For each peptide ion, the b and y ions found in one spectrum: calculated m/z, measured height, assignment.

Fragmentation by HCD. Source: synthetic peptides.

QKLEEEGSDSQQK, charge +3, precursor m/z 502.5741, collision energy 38
147.113 28 y1+
257.161 35 b2+
275.171 37 y2+
346.664 4 y6++
370.245 4 b3+
403.230 7 y3+
490.262 100 y4+
605.289 77 y5+
628.330 6 b5+
692.321 41 y6+
749.342 90 y7+
878.385 8 y8+

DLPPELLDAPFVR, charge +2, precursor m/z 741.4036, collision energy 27
175.119 1 y1+
229.118 2 b2+
326.171 1 b3+
423.224 1 b4+
518.309 1 y4+
552.266 1 b5+
578.822 3 y10++
589.346 3 y5+
627.348 100 y11++
665.350 3 b6+
683.890 1 y12++
704.373 2 y6+
778.435 1 b7+
817.457 2 y7+
893.461 1 b8+
930.541 1 y8+
964.499 1 b9+
1059.583 1 y9+
1156.636 7 y10+
1253.689 2 y11+

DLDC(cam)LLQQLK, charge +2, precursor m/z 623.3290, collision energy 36
147.113 39 y1+
229.118 84 b2+
260.197 28 y2+
344.145 33 b3+
388.255 42 y3+
504.176 15 b4+
516.314 50 y4+
617.260 11 b5+
629.398 100 y5+
730.344 3 b6+
742.482 55 y6+
902.513 45 y7+
1017.540 64 y8+

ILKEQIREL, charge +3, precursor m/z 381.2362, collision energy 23
132.102 3 y1+
227.175 2 b2+
363.231 1 b6++
417.246 5 y3+
458.267 37 y7++
505.803 3 b8++
514.809 100 y8++
530.330 3 y4+
612.372 1 b5+
658.388 5 y5+
787.431 19 y6+

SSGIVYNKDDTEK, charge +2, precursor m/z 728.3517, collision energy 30
147.113 23 y1+
175.071 8 b2+
232.093 31 b3+
276.155 6 y2+
345.177 51 b4+
377.203 22 y3+
444.245 25 b5+
492.230 18 y4+
506.733 9 y8++
556.267 42 y9++
590.778 3 b11++
607.257 11 y5+
612.809 10 y10++
641.320 37 y11++
684.836 16 y12++
735.352 18 y6+
849.395 41 y7+
964.473 6 b9+
1012.458 100 y8+
1079.500 15 b10+
1111.527 83 y9+
1180.548 4 b11+
1309.591 8 b12+

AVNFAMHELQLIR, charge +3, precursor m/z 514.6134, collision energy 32
171.113 58 b2+
175.119 55 y1+
401.287 38 y3+
454.769 100 y7++
520.289 23 y8++
529.346 25 y4+
555.808 43 y9++
629.342 65 y10++
642.430 61 y5+
686.364 72 y11++
771.472 86 y6+
908.531 99 y7+
1039.572 60 y8+
1110.609 38 y9+

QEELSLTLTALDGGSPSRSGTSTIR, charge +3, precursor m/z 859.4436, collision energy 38
175.119 62 y1+
258.108 15 b2+
288.203 7 y2+
387.151 9 b3+
631.826 100 y13++
689.339 8 y14++
721.384 8 y7+
745.882 8 y15++
781.400 17 y16++
831.924 20 y17++
888.466 19 y18++
938.990 28 y19++
995.532 20 y20++
1039.048 25 y21++
1095.590 11 y22++

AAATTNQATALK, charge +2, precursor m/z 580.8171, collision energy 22
143.081 32 b2+
147.113 40 y1+
214.119 40 b3+
315.166 28 b4+
331.234 24 y3+
474.261 40 y9++
503.319 22 y5+
509.780 100 y10++
545.299 19 y11++
745.420 58 y7+
846.468 76 y8+
947.516 85 y9+
1018.553 35 y10+

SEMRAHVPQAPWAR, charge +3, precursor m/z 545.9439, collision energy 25
175.119 3 y1+
217.082 2 b2+
265.148 3 y4++
356.663 22 b6++
406.198 25 b7++
413.222 100 y7++
432.235 2 y3+
454.724 2 b8++
462.756 6 y8++
504.223 1 b4+
518.753 8 b9++
529.288 17 y4+
554.272 7 b10++
600.325 17 y5+
644.855 1 y11++
695.838 1 b12++
710.375 3 y12++
712.320 22 b6+
728.384 6 y6+
811.388 51 b7+
825.437 39 y7+
924.505 1 y8+
1107.536 1 b10+

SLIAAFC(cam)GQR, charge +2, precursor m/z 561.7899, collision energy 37
175.119 11 y1+
201.123 52 b2+
303.178 2 y2+
314.207 15 b3+
334.153 2 y5++
360.199 9 y3+
369.671 1 y6++
385.245 4 b4+
405.190 1 y7++
456.282 1 b5+
461.732 1 y8++
520.230 19 y4+
667.298 38 y5+
738.335 62 y6+
809.372 100 y7+
922.456 33 y8+